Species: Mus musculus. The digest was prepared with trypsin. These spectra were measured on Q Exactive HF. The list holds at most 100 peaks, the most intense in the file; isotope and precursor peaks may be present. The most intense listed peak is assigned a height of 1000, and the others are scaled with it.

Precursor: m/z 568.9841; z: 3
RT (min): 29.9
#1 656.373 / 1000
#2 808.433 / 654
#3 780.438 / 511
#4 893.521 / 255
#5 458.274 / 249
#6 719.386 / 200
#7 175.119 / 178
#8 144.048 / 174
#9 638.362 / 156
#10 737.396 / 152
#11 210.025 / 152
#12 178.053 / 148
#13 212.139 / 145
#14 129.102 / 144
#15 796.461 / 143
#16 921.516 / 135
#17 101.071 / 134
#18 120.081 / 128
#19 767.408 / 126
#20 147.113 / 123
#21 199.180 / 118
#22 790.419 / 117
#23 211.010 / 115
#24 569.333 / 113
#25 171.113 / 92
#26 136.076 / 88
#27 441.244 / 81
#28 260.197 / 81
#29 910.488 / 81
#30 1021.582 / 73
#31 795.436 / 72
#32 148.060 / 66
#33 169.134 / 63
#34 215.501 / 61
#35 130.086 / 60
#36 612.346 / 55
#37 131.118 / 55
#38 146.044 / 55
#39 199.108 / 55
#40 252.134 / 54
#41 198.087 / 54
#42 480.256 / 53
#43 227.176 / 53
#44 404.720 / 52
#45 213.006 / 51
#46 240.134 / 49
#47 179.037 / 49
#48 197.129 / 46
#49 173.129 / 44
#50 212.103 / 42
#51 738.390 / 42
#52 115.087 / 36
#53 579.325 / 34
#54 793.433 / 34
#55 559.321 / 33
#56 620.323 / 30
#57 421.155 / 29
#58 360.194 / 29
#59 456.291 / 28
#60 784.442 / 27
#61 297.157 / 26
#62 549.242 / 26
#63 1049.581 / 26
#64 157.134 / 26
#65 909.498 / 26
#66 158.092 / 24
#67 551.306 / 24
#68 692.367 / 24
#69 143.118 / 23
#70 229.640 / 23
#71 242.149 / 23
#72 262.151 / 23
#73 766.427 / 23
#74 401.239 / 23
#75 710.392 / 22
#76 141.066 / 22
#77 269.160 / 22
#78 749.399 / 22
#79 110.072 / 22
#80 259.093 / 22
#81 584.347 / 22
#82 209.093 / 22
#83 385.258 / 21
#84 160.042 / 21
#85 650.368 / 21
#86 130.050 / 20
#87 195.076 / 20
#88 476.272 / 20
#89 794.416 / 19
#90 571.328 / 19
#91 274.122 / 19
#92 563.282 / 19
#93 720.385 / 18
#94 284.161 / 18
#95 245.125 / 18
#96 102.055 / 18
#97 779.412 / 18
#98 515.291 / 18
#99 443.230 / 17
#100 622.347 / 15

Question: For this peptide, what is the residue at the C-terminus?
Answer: Arginine, R.

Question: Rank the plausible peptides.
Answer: RPPEVASAIQPTPVSR
Probability: 0.99
Other contenders: none close

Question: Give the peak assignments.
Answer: 101.07: immonium Q, 102.06: immonium E, 143.12: VA-28 internal, 158.09: y1-17, 169.13: PV-28 internal, 171.11: VA internal, 175.12: y1, 197.13: PV internal, 199.11: PT internal, 229.64: y4^2+, 242.15: IQ internal, 245.13: y2-17, 262.15: y2, 284.16: PVS internal, 360.19: b7-18^2+, 404.72: b8^2+, 441.24: y4-17, 458.27: y4, 476.27: y9-17^2+, 480.26: b4, 559.32: y5, 579.33: b5, 638.36: y6-18, 650.37: b6, 656.37: y6, 719.39: b7-18, 720.39: b7-18 M+1, 737.40: b7, 766.43: y7-18, 767.41: y7-17, 780.44: a8, 790.42: b8-18, 808.43: b8, 893.52: a9, 921.52: b9, 1021.58: a10, 1049.58: b10